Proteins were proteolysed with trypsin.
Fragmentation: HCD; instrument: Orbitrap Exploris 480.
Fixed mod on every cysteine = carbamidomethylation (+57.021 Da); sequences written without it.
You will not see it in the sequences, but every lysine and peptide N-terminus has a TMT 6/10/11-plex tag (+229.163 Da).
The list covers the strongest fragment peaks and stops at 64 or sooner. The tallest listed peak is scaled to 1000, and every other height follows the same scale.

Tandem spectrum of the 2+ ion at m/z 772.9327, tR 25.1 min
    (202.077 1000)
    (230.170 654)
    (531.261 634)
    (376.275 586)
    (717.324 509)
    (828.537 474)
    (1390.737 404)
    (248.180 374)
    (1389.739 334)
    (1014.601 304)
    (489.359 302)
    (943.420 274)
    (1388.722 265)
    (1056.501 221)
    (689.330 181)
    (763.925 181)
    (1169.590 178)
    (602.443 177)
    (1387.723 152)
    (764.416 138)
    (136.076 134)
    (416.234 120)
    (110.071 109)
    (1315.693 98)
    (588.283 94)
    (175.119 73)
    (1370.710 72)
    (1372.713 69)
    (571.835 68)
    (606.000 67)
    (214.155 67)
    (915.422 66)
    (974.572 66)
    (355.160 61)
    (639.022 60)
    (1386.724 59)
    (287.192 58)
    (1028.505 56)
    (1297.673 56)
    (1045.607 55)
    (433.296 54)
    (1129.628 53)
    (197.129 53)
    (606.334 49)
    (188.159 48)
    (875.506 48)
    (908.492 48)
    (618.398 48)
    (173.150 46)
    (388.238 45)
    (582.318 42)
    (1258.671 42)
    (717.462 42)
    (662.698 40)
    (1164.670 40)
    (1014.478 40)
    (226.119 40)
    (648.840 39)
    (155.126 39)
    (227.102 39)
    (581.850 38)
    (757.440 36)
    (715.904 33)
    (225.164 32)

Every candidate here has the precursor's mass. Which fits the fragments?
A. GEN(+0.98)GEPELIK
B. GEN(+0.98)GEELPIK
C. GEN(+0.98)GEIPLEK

The peptide is GEN(+0.98)GEPELIK (A).

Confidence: high, 99%
What each peak is: 376.28: y1, 489.36: y2, 602.44: y3, 828.54: y5, 1014.60: y7, 1129.63: y8, 1258.67: y9, 287.19: b1, 416.23: b2, 531.26: b3, 588.28: b4, 717.32: b5, 943.42: b7, 1056.50: b8, 1169.59: b9, 388.24: a2, 689.33: a5, 915.42: a7, 1028.51: a8, 763.93: precursor-H2O++, 764.42: precursor-NH3++, 227.10: internal-EP, 230.17: whole tag